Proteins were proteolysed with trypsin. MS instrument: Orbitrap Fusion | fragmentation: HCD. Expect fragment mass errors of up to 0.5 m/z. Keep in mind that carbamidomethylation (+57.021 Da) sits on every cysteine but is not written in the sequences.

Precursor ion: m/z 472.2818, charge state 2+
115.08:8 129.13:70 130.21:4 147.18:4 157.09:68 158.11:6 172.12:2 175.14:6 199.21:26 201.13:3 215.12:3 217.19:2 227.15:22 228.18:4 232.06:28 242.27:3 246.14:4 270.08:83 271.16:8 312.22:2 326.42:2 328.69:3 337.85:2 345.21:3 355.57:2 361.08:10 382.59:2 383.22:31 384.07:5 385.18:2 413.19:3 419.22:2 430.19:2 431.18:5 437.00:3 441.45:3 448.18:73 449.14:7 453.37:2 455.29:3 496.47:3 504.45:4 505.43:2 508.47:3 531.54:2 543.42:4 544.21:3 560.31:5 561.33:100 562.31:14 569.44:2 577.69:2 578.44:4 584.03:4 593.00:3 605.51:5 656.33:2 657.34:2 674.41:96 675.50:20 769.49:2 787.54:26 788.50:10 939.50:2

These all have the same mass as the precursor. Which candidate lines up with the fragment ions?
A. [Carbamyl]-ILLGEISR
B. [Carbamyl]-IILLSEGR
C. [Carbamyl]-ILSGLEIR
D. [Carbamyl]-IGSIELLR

B, that is, [Carbamyl]-IILLSEGR.

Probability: 90%
Ions assigned: 129.13 = a1, 157.09 = b1, 175.14 = y1, 215.12 = y2-NH3, 232.06 = y2, 242.27 = a2, 270.08 = b2, 361.08 = y3, 383.22 = b3, 384.07 = b3 iso1, 430.19 = y4-H2O, 431.18 = y4-NH3, 448.18 = y4, 449.14 = y4 iso1, 496.47 = b4, 561.33 = y5, 562.31 = y5 iso1, 656.33 = y6-H2O, 674.41 = y6, 675.50 = y6 iso1, 787.54 = y7, 788.50 = y7 iso1